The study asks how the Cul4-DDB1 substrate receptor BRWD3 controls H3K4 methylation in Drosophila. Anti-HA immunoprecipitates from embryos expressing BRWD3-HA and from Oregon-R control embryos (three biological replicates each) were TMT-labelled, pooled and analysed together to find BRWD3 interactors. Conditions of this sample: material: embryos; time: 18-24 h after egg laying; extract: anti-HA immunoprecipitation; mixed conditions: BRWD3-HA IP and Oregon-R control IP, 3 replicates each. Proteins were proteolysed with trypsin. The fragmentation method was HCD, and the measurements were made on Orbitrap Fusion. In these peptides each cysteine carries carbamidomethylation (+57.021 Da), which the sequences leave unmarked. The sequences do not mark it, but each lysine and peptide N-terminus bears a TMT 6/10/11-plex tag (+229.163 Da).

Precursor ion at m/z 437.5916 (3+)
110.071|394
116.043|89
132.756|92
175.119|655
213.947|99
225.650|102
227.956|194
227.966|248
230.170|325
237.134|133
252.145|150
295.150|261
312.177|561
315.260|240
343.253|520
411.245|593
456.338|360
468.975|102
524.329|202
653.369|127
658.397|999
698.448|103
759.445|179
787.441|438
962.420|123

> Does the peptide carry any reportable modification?
Modifications to report: none.

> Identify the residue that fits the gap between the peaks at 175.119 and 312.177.
The gap amounts to 137.058; the matching residue is histidine (H) at residue mass 137.059.

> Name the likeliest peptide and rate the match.
IISDELVHR
Confidence in the match: 99%

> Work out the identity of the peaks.
110.071 → immonium H
175.119 → y1
230.170 → cleaved tag
237.134 → int VH
295.150 → y2-NH3
312.177 → y2
315.260 → a1
343.253 → b1
411.245 → y3
456.338 → b2
524.329 → y4
653.369 → y5
658.397 → b4
759.445 → a5
787.441 → b5

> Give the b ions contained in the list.
b1, b2, b4 and b5.

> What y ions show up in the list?
y1, y2, y3, y4 and y5.